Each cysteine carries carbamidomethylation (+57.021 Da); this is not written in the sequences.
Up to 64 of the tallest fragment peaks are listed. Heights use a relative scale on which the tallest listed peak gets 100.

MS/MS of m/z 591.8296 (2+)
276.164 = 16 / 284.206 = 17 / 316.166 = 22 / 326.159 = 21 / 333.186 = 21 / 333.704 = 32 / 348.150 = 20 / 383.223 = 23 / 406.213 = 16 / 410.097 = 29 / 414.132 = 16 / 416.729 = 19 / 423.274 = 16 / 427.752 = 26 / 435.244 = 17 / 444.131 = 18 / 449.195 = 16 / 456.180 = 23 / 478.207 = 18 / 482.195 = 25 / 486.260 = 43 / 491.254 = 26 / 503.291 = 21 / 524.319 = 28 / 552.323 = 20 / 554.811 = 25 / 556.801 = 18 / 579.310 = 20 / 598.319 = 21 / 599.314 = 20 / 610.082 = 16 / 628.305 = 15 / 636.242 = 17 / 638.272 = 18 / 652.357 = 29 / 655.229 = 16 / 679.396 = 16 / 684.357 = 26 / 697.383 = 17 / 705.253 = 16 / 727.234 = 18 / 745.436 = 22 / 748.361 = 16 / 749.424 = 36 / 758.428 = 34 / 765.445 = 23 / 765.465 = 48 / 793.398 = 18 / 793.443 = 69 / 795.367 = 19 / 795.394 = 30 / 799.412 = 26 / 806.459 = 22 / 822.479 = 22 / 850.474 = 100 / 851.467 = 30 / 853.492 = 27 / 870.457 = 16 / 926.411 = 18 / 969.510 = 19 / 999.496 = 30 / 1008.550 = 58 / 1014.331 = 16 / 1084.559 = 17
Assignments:
ion	m/z
y2 +WK	333.186
y4 +IG	503.291
y6 +PP	697.383
y7 +R	853.492
b4	486.260
b7 +PPI	793.443
b8 +G	850.474
y2-NH3	316.166
b8-H2O++	416.729
a7	765.445
Peptide: TLDRPPIGWK
Conf.: 98%
Chemical formula: C55H87N15O14; Calculated mass: 1181.6557 Da; Bond coverage: 5 of 9; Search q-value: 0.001; Measured neutral mass: 1181.645 Da

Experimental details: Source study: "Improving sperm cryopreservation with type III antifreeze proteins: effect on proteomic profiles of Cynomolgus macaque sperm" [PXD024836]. Protease: trypsin. The data come from timsTOF Pro.